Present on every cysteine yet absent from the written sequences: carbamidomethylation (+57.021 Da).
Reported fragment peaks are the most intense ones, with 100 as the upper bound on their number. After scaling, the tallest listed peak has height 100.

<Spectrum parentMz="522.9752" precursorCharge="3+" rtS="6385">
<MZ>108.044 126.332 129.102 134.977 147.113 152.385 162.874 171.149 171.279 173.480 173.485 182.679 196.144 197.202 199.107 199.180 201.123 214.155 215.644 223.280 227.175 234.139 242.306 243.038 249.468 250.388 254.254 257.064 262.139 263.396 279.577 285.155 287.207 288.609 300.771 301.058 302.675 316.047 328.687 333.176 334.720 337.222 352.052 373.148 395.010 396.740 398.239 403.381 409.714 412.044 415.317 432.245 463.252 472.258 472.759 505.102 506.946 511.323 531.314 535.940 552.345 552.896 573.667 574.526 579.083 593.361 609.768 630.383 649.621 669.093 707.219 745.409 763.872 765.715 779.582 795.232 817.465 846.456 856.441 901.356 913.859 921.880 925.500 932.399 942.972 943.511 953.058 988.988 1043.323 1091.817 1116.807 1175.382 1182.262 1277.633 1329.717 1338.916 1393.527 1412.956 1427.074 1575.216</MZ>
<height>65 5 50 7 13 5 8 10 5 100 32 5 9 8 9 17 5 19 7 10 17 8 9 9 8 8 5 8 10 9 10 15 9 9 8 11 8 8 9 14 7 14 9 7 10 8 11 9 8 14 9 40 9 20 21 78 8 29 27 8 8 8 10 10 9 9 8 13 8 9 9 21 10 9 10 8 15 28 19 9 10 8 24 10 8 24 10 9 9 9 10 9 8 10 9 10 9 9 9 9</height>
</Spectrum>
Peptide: GVQLLLPTDVVVADK
Match confidence: 99%
Also possible: none
Elemental formula: C71H123N17O22; Precursor mass error: +0.6 ppm; Bond coverage: 12 of 14; Neutral mass: 1565.904 Da; Order not shown by the fragments: G1-Q3
Fragment matches: a2 (129.102) | y4 (432.245) | b5 (511.323) | y8 (846.456) | y5 (531.314) | y9 (943.511) | y9-H2O (925.500) | y7 (745.409) | y9 2+ isotope (472.759) | y9 2+ (472.258) | b3 (285.155) | y3 (333.176) | y1 (147.113) | y6 (630.383) | b4 (398.239) | y2 (262.139) | y9-H2O 2+ (463.252)

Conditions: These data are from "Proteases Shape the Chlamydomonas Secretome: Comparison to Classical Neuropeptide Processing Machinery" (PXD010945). Biological source: Chlamydomonas reinhardtii. The protease used was trypsin. The mass spectrometer used was Orbitrap Fusion, with HCD as the fragmentation method.